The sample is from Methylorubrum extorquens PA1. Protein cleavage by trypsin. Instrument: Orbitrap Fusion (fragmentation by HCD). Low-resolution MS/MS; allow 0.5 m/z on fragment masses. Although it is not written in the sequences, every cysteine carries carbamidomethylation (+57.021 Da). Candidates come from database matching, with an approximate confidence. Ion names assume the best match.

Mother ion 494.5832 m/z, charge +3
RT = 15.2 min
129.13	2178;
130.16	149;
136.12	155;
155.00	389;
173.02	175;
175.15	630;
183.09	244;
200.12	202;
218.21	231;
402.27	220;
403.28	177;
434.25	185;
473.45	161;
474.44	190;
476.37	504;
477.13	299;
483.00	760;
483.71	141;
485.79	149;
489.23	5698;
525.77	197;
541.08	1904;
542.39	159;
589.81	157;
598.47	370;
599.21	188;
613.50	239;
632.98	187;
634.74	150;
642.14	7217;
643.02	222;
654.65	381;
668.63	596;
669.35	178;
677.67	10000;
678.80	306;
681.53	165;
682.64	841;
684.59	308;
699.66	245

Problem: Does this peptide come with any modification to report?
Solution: No modifications to list.

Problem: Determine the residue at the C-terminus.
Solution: Arginine (R)

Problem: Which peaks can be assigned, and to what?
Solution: 175.15 [y1], 476.37 [y8^2], 541.08 [y9^2], 598.47 [y10^2], 642.14 [y11^2], 677.67 [y12^2], 200.12 [b2], 402.27 [b4], 654.65 [b12^2], 183.09 [b2-NH3]

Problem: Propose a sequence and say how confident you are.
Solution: KASDESYAARVER
Confidence in the match: firm

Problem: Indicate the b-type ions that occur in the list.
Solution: b2, b4 and b12.